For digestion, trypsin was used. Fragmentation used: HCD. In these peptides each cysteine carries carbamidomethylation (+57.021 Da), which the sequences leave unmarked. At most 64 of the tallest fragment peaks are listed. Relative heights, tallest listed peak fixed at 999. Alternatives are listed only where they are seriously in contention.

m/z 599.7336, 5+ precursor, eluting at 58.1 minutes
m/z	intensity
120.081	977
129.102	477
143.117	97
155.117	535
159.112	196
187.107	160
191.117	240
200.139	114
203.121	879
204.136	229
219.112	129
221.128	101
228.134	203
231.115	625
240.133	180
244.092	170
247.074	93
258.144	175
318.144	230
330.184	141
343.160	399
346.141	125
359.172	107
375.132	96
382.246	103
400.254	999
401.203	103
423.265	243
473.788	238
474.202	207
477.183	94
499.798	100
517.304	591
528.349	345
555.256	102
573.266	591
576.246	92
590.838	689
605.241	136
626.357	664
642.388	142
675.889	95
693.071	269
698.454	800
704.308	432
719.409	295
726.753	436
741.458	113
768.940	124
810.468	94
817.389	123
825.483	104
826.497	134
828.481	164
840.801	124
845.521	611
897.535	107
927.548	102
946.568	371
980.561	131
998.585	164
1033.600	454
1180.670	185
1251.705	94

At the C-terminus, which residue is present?
K, lysine.

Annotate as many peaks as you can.
m/z 204.136: y2
m/z 400.254: y4
m/z 528.349: y5
m/z 698.454: y7
m/z 845.521: y8
m/z 423.265: y8^2
m/z 946.568: y9
m/z 473.788: y9^2
m/z 1033.600: y10
m/z 517.304: y10^2
m/z 1180.670: y11
m/z 590.838: y11^2
m/z 1251.705: y12
m/z 626.357: y12^2
m/z 675.889: y13^2
m/z 719.409: y14^2
m/z 768.940: y15^2
m/z 825.483: y16^2
m/z 693.071: y20^3
m/z 726.753: y21^3
m/z 231.115: b2
m/z 330.184: b3
m/z 573.266: b5
m/z 704.308: b6
m/z 817.389: b7
m/z 129.102: y1-18
m/z 187.107: y2-17
m/z 382.246: y4-18
m/z 555.256: b5-18
m/z 203.121: a2
m/z 191.117: int AF-28
m/z 200.139: int AK
m/z 219.112: int AF
m/z 228.134: int VQ
m/z 240.133: int EK-18
m/z 244.092: int QD
m/z 247.074: int DM
m/z 258.144: int EK
m/z 343.160: int VQD
m/z 359.172: int MVQ
m/z 375.132: int QDM
m/z 401.203: int TGIE
m/z 474.202: int MVQD
m/z 120.081: immonium F

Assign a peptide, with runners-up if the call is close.
1) VMVQDMLTGIEKLVSVAFSTFVAKPVGK (almost certain, 99%)

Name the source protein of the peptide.
Acetyl-coenzyme A thioesterase (ACOT12, Q8WYK0), residues 91 to 118.

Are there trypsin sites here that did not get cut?
The missed-cleavage count is 1, with no cut after K12.